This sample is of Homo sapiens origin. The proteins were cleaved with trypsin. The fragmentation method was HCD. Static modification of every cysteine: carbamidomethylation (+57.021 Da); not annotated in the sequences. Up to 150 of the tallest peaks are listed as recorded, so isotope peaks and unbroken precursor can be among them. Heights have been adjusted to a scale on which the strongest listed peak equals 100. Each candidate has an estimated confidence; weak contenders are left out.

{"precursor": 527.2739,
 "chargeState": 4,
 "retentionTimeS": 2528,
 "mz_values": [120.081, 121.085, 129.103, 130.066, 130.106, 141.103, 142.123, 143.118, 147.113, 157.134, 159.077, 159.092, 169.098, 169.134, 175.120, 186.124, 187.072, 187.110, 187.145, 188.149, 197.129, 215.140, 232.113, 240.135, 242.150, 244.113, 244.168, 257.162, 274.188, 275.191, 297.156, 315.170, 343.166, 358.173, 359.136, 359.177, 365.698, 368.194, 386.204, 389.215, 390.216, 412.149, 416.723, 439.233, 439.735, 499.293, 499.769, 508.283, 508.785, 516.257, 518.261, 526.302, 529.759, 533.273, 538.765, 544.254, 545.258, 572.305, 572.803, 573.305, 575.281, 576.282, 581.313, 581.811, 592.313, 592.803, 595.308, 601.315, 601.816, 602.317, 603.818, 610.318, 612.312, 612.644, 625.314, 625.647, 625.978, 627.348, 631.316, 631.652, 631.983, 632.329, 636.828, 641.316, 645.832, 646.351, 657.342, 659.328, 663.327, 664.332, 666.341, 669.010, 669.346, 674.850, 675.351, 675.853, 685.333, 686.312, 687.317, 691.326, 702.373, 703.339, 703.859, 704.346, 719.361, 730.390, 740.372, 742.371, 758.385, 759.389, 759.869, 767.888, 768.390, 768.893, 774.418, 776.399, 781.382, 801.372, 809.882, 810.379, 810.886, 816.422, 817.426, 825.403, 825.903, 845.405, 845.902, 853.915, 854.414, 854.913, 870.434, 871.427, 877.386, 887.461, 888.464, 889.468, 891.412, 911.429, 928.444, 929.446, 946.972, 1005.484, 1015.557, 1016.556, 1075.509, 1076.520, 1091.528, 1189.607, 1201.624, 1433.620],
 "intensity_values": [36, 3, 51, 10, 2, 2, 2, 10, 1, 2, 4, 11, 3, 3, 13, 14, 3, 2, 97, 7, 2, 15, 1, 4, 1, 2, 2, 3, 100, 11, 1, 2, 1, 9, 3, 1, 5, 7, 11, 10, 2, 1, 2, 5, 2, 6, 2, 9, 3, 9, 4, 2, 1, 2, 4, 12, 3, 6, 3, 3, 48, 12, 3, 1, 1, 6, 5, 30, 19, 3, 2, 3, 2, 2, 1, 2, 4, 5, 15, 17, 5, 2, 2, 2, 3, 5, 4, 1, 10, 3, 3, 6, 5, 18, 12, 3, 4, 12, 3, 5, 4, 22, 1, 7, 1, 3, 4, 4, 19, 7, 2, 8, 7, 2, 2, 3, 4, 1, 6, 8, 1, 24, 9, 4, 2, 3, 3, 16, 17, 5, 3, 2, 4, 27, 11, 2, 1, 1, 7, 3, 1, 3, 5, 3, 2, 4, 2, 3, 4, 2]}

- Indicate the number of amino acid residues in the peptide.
  The peptide has 19 residues.

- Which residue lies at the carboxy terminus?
  Arginine [R].

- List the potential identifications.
  TLGKGDWFGEKALQGEDVR (99%)

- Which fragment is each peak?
  175.120 y1, 274.188 y2, 389.215 y3, 518.261 y4, 575.281 y5, 703.339 y6, 816.422 y7, 887.461 y8, 1015.557 y9, 508.283 y9 2+, 1201.624 y11, 601.315 y11 2+, 674.850 y12 2+, 767.888 y13 2+, 825.403 y14 2+, 853.915 y15 2+, 612.312 y16 3+, 631.316 y17 3+, 669.010 y18 3+, 215.140 b2, 572.305 b6, 758.385 b7, 1091.528 b10, 610.318 b11 2+, 645.832 b12 2+, 702.373 b13 2+, 257.162 y2-NH3, 685.333 y6-H2O, 686.312 y6-NH3, 343.166 y6-H2O 2+, 870.434 y8-NH3, 499.769 y9-NH3 2+, 592.313 y11-H2O 2+, 592.803 y11-NH3 2+, 666.341 y12-NH3 2+, 845.405 y15-NH3 2+, 197.129 b2-H2O, 740.372 b7-H2O, 636.828 b12-H2O 2+, 187.145 a2, 244.168 a3, 730.390 a7, 159.077 internal-GE-CO, 186.124 internal-GK, 187.072 internal-GE, 242.150 internal-LQ, 297.156 internal-GEK-H2O, 315.170 internal-GEK, 358.173 internal-GKGD, 359.136 internal-GDW, 386.204 internal-GEKA, 120.081 Imm-F, 159.092 Imm-W, 121.085 Imm-F iso1, 188.149 a2 iso1, 275.191 y2 iso1, 359.177 internal-GKGD iso1, 390.216 y3 iso1, 508.785 y9 2+ iso1, 573.305 b6 iso1, 576.282 y5 iso1, 601.816 y11 2+ iso1, 602.317 y11 2+ iso2, 612.644 y16 3+ iso1, 631.652 y17 3+ iso1, 631.983 y17 3+ iso2, 669.346 y18 3+ iso1, 675.351 y12 2+ iso1, 675.853 y12 2+ iso2, 687.317 y6-NH3 iso1, 704.346 y6 iso1, 759.389 b7 iso1, 768.390 y13 2+ iso1, 768.893 y13 2+ iso2, 817.426 y7 iso1, 825.903 y14 2+ iso1, 845.902 y15-NH3 2+ iso1, 854.414 y15 2+ iso1, 854.913 y15 2+ iso2, 888.464 y8 iso1, 889.468 y8 iso2, 1016.556 y9 iso1